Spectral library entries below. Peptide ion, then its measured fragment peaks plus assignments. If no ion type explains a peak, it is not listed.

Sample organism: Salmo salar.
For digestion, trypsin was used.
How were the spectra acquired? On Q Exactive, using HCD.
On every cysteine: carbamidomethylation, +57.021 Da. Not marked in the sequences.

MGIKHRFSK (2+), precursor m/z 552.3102
(104.053, 770) imm M,
(110.072, 162) imm H,
(120.081, 462) imm F,
(129.102, 440) y1-H2O,
(130.087, 202) y1-NH3,
(147.113, 388) y1,
(161.075, 161) a2,
(189.069, 999) b2,
(207.113, 259) b4-NH3++,
(302.154, 249) b3,
(470.257, 70) b8-H2O++,
(802.468, 620) y6,
(972.570, 283) y8
ID confidence: 0.95

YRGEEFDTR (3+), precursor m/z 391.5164
(102.055, 158) imm E,
(112.087, 43) imm R-NH3,
(120.081, 763) imm F,
(136.076, 241) imm Y,
(157.108, 21) y1-H2O,
(158.092, 58) y1-NH3,
(159.076, 25) GE-CO internal,
(175.119, 158) y1,
(187.071, 29) GE internal,
(258.156, 23) y2-H2O,
(259.139, 56) y2-NH3,
(261.124, 25) y4-NH3++,
(269.634, 27) y4++,
(276.167, 999) y2,
(303.145, 142) b2-NH3,
(320.172, 61) b2,
(343.172, 25) RGE internal,
(349.197, 19) a3,
(373.184, 31) y3-H2O,
(377.193, 38) b3,
(478.240, 129) a4,
(488.226, 19) b4-H2O,
(506.236, 221) b4,
(538.261, 66) y4,
(607.283, 123) a5,
(635.278, 202) b5,
(649.296, 26) y5-H2O
ID confidence: 0.99

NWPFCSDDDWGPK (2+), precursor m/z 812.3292
(120.081, 80) imm F,
(129.102, 40) y1-H2O,
(133.043, 45) imm C(cam),
(159.092, 345) imm W,
(217.133, 412) PF-CO internal,
(244.166, 119) y2,
(245.128, 212) PF internal,
(273.134, 999) a2,
(283.118, 69) b2-H2O,
(284.101, 117) b2-NH3,
(301.130, 118) b2,
(301.186, 138) y3,
(308.106, 38) FC internal,
(398.183, 33) b3,
(405.158, 98) PFC internal,
(487.266, 258) y4,
(602.289, 75) y5,
(662.270, 175) y11++,
(717.319, 38) y6,
(722.242, 46) PFCSDD internal,
(832.346, 46) y7,
(919.376, 166) y8,
(1062.375, 52) y9-NH3,
(1079.410, 217) y9,
(1226.468, 106) y10,
(1323.533, 205) y11
ID confidence: 0.99

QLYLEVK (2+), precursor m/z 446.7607
(101.071, 60) a1,
(102.055, 65) imm E,
(129.102, 338) y1-H2O,
(130.086, 242) y1-NH3,
(136.076, 999) imm Y,
(147.113, 460) y1,
(214.156, 156) a2,
(224.140, 224) b2-H2O,
(225.122, 56) b2-NH3,
(228.170, 61) y2-H2O,
(242.150, 96) b2,
(246.181, 433) y2,
(357.213, 224) y3-H2O,
(375.226, 155) y3,
(387.203, 170) b3-H2O,
(388.187, 50) b3-NH3,
(406.200, 188) YLE internal,
(437.753, 169) precursor-H2O++,
(488.307, 232) y4,
(500.290, 73) b4-H2O,
(629.331, 266) b5-H2O,
(651.372, 216) y5
ID confidence: 0.99

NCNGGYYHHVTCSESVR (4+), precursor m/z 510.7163
(102.055, 206) imm E,
(110.071, 572) imm H,
(115.050, 116) GG internal,
(133.043, 525) imm C(cam),
(136.076, 811) imm Y,
(158.092, 170) y1-NH3,
(159.113, 121) SV-CO internal,
(172.071, 65) NG internal,
(175.119, 605) y1,
(187.107, 143) SV internal,
(199.072, 80) SE-H2O internal,
(209.140, 104) HV-CO internal,
(217.082, 122) SE internal,
(229.093, 58) NGG internal,
(237.134, 60) HV internal,
(258.054, 121) b2-NH3,
(274.187, 163) y2,
(275.080, 229) b2,
(275.126, 91) HH internal,
(301.130, 104) YH internal,
(361.219, 999) y3,
(369.166, 59) y6++,
(438.185, 62) YHH internal,
(472.253, 196) y4-H2O,
(490.263, 357) y4,
(537.752, 145) y9++,
(552.208, 60) b9++,
(559.282, 65) y5-H2O,
(577.293, 488) y5,
(597.277, 63) y10-H2O++,
(606.281, 111) y10++,
(737.321, 232) y6,
(826.357, 76) y14++,
(826.866, 113) y14++ M+1,
(838.366, 224) y7,
(937.433, 116) y8,
(1074.486, 103) y9
ID confidence: 0.99

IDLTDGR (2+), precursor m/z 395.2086
(158.092, 109) y1-NH3,
(175.119, 183) y1,
(187.143, 60) LT-CO internal,
(197.127, 36) LT-H2O internal,
(201.123, 404) a2,
(215.114, 63) y2-NH3,
(215.139, 98) LT internal,
(229.118, 356) b2,
(232.140, 999) y2,
(330.139, 39) y3-NH3,
(347.166, 125) y3,
(448.213, 263) y4,
(543.285, 37) y5-H2O,
(561.294, 741) y5,
(658.316, 129) y6-H2O,
(676.324, 590) y6
ID confidence: 0.99